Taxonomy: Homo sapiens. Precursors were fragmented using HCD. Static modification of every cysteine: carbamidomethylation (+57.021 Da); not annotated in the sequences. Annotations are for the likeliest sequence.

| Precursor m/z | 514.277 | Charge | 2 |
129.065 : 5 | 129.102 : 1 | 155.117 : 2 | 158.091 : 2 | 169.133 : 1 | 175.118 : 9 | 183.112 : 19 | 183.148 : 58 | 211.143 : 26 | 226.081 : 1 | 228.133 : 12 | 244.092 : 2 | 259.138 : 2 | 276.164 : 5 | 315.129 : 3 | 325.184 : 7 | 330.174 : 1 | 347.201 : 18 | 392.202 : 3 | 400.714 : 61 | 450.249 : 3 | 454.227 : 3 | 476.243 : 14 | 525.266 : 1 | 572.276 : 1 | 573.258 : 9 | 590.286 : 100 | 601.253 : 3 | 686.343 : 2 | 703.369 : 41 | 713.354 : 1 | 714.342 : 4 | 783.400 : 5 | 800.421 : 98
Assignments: b2 129.065, y1-NH3 158.091, y1 175.118, int PL-CO 183.148, int PL 211.143, int NE-H2O 226.081, b3 228.133, int NE 244.092, y2-NH3 259.138, y2 276.164, int NEA 315.129, b4 325.184, y3-NH3 330.174, y3 347.201, y7-NH3++ 392.202, y7++ 400.714, y8++ 450.249, int PLNE 454.227, y4 476.243, int PLNEA 525.266, y5-H2O 572.276, y5-NH3 573.258, y5 590.286, y6-NH3 686.343, y6 703.369, y7-NH3 783.400, y7 800.421
Top hit: GAVPLNEATR
Est. probability: 0.99
Mods: none
Chemical formula: C43H74N14O15
Calculated monoisotopic mass: 1026.5458 Da
Bond coverage: 8 of 9
Source protein: UBX domain-containing protein 2B (UBXN2B, Q14CS0)
Residues the ladder does not order: G1-A2